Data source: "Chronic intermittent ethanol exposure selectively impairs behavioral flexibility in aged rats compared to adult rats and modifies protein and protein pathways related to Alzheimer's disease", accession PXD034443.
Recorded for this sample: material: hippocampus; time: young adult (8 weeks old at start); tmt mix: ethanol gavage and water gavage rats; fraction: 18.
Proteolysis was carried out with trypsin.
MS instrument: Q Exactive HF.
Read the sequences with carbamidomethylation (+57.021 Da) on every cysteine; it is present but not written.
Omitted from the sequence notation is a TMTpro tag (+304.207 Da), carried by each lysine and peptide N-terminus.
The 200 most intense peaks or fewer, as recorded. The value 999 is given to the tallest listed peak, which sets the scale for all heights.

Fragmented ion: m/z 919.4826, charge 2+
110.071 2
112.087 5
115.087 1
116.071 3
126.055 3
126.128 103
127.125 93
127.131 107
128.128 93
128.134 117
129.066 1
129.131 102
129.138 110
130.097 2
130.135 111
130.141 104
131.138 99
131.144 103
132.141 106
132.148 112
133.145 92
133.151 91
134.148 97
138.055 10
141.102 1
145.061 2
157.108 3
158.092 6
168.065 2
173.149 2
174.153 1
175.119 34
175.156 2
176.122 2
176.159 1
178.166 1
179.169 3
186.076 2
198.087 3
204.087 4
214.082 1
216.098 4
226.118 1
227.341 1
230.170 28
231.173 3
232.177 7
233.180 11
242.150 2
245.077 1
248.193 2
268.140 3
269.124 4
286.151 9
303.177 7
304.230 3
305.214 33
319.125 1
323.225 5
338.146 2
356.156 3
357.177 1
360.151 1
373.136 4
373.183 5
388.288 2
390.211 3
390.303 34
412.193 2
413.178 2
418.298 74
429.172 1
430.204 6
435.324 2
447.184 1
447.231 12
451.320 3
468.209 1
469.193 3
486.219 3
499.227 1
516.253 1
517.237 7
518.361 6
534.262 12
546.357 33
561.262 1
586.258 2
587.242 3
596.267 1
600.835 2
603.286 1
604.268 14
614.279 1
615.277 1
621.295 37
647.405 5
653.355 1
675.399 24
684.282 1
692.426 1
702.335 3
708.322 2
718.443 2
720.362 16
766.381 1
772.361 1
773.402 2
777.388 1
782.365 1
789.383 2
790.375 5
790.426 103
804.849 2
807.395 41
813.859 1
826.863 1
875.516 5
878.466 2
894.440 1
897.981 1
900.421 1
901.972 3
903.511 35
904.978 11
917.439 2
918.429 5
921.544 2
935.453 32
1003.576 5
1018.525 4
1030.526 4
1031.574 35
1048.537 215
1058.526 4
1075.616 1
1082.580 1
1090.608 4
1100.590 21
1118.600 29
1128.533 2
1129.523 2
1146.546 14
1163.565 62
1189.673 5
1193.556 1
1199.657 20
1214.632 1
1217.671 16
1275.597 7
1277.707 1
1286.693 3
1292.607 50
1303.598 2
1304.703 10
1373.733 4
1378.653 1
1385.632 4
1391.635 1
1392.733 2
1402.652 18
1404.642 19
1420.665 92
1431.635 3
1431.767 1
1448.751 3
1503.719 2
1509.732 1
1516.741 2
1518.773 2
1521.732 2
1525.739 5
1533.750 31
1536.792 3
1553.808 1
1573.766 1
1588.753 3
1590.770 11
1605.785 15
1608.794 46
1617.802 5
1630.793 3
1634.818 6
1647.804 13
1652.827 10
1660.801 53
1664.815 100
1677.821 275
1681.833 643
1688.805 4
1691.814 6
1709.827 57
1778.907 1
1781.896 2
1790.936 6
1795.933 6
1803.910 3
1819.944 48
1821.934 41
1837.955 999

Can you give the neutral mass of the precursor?
From (m/z − 1.00728) × 2 we get 1836.951 Da.

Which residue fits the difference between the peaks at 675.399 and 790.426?
The step is 115.027; aspartate (D) has residue mass 115.027 and matches it.

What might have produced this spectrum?
LQEDLQSVSSGSQR
Confidence: almost certain
Competing matches: nothing close

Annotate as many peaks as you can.
y(1) 175.119 | y(2) 303.177 | y(3) 390.211 | y(4) 447.231 | y(5) 534.262 | y(6) 621.295 | y(7) 720.362 | y(8) 807.395 | y(9) 935.453 | y(10) 1048.537 | y(11) 1163.565 | y(12) 1292.607 | y(13) 1420.665 | b(1) 418.298 | b(2) 546.357 | b(3) 675.399 | b(4) 790.426 | b(5) 903.511 | b(6) 1031.574 | b(7) 1118.600 | b(8) 1217.671 | b(9) 1304.703 | b(11) 1448.751 | y(1)-18 157.108 | y(1)-17 158.092 | y(2)-17 286.151 | y(3)-17 373.183 | y(4)-17 430.204 | y(5)-18 516.253 | y(5)-17 517.237 | y(6)-18 603.286 | y(6)-17 604.268 | y(8)-18 789.383 | y(8)-17 790.375 | y(9)-18 917.439 | y(10)-18 1030.526 | y(11)-17 1146.546 | y(13)-18 1402.652 | b(4)-17 773.402 | b(7)-18 1100.590 | b(8)-18 1199.657 | b(9)-18 1286.693 | b(10)-18 1373.733 | b(12)-17 1518.773 | a(1) 390.303 | a(2) 518.361 | a(3) 647.405 | a(5) 875.516 | a(6) 1003.576 | a(7) 1090.608 | a(8) 1189.673 | precursor 1837.955 | internal-SSGS 319.125 | internal-DLQ 357.177 | internal-SGSQ 360.151 | internal-QED 373.136 | internal-QEDL 486.219 | imm. R-17 112.087 | intact tag 305.214 | reporter ion 126.128 | reporter ion 127.125 | reporter ion 127.131 | reporter ion 128.128 | reporter ion 128.134 | reporter ion 129.131 | reporter ion 129.138 | reporter ion 130.135 | reporter ion 130.141 | reporter ion 131.138 | reporter ion 131.144 | reporter ion 132.141 | reporter ion 132.148 | reporter ion 133.145 | reporter ion 133.151 | reporter ion 134.148 | y(1) isotope 176.122

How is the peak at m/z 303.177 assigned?
The annotation at m/z 303.177 is y(2), which stands for the last 2 residues (QR), charge 1+.

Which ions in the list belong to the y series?
y1, y2, y3, y4, y5, y6, y7, y8, y9, y10, y11, y12 and y13.